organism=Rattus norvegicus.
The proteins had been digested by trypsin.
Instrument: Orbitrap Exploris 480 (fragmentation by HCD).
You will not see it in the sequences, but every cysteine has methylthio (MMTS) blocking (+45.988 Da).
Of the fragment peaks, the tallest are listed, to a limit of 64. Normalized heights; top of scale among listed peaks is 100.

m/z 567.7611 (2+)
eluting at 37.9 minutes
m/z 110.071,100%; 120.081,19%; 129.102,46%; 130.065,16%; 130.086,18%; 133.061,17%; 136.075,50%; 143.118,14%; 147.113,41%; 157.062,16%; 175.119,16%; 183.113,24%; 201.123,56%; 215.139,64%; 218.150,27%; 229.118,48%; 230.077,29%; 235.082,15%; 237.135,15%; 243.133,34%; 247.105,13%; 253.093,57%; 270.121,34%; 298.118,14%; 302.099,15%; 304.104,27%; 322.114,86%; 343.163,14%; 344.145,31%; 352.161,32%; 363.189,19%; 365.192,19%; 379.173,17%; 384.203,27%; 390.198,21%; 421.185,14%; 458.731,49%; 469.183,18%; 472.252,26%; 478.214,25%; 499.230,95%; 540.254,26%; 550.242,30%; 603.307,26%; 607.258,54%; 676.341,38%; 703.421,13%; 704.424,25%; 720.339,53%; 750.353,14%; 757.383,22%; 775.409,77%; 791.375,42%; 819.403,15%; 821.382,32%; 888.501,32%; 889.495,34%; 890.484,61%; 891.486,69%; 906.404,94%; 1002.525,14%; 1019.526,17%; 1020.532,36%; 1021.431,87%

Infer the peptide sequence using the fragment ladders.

A neutral mass of 1133.508 Da follows from the precursor at m/z 567.7611 with charge 2+.

y ions, from the C-terminus, starting at water plus a proton (19.018):
y1 147.113: +128.095 = K
y3 363.189: +216.076 = a gap consistent with D + T, or E + S
y4 478.214: +115.025 = D
y5 607.258: +129.044 = E
y6 720.339: +113.081 = L/I
y7 791.375: +71.036 = A
y8 906.404: +115.029 = D
y9 1021.431: +115.027 = D
What is left from the last y ion to MH+: 113.08 = L/I

For the b series, read from the N-terminus and start from a proton (1.007):
b2 229.118: +228.111 = a gap consistent with D + L/I, or E + V, or M + P
b3 344.145: +115.027 = D

These singly charged ions give only part of the sequence: LDDALED{216.076}K. Read L as L or I.

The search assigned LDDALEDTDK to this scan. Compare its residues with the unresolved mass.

Gap 216.076 -> TD (216.075)
Whole peptide: calculated 1133.509 Da, measured 1133.508.

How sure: 99%
Annotated peaks: y1 = 147.113, y3 = 363.189, y4 = 478.214, y5 = 607.258, y6 = 720.339, y7 = 791.375, y8 = 906.404, y9 = 1021.431, b2 = 229.118, b3 = 344.145, y1-H2O = 129.102, y1-NH3 = 130.086, y6-NH3^2 = 352.161, a2 = 201.123, internal-DDA = 302.099